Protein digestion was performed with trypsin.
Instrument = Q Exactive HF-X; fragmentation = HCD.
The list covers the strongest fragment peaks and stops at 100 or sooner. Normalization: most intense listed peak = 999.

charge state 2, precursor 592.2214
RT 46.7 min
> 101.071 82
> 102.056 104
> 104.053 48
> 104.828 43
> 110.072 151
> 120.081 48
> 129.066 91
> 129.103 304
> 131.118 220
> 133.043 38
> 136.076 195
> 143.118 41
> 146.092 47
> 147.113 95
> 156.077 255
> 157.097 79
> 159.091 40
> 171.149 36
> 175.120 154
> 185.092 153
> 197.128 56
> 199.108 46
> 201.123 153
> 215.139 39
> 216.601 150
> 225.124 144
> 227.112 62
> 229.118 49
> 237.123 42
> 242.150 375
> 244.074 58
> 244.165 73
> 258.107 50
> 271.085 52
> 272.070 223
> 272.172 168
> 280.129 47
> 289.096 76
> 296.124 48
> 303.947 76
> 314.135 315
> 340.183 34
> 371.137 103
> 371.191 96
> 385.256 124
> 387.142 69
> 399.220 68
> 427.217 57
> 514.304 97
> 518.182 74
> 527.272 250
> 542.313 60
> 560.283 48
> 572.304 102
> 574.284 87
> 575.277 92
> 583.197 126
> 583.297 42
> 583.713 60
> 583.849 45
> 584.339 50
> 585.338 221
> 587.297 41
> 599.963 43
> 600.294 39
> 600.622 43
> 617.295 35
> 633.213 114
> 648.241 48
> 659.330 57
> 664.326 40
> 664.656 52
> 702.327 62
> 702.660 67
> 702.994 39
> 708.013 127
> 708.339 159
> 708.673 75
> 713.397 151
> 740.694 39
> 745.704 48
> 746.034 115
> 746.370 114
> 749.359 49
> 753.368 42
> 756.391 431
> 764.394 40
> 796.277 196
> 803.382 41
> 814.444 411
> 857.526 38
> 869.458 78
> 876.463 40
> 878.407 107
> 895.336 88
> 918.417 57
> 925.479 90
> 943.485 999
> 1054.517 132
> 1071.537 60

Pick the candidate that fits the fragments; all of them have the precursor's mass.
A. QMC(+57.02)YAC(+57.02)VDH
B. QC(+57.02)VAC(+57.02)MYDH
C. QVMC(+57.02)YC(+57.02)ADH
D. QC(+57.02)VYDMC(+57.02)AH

Pick D, QC(+57.02)VYDMC(+57.02)AH.

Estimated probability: 99%
Explained peaks:
- y1, 156.077
- y2, 227.112
- y3, 387.142
- y4, 518.182
- y5, 633.213
- y6, 796.277
- y7, 895.336
- b2, 289.096
- b2-H2O, 271.085
- b2-NH3, 272.070
- b3-NH3, 371.137
- b5-H2O, 648.241
- a1, 101.071
- p-NH3++, 583.713
- immonium M, 104.053
- immonium H, 110.072
- immonium C(cam), 133.043
- immonium Y, 136.076